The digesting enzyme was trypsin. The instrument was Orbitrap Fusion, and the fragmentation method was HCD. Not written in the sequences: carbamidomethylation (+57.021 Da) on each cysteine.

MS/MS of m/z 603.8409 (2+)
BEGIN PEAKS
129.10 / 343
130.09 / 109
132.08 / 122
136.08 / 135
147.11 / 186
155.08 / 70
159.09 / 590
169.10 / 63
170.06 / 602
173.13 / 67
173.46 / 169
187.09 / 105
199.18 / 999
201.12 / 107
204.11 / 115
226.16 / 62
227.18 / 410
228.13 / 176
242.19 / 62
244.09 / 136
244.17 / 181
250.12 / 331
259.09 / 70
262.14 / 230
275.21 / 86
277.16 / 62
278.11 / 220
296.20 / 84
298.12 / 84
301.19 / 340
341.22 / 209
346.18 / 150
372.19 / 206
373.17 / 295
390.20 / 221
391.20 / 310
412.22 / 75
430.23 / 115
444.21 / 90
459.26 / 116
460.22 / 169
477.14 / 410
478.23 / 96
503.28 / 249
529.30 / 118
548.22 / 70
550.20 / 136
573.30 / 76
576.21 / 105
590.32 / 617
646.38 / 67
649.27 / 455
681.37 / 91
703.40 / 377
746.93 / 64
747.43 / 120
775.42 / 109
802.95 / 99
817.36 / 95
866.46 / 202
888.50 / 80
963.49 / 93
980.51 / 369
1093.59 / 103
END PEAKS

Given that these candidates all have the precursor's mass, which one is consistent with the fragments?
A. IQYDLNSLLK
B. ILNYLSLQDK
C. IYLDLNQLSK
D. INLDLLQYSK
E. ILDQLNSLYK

B

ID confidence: 99%
Ion assignments: {"y1-H2O": 129.10, "y1-NH3": 130.09, "imm Y": 136.08, "y1": 147.11, "int. LS-CO": 173.13, "a2": 199.18, "int. LS": 201.12, "b2": 227.18, "int. LN": 228.13, "int. QD": 244.09, "int. NY-CO": 250.12, "y2": 262.14, "int. YL": 277.16, "int. NY": 278.11, "b3": 341.22, "y3-H2O": 372.19, "y3-NH3": 373.17, "y3": 390.20, "int. LNY": 391.20, "int. SLQD": 444.21, "int. NYLS": 478.23, "y4": 503.28, "y5": 590.32, "y6": 703.40, "y7": 866.46, "y8-NH3": 963.49, "y8": 980.51, "y9": 1093.59}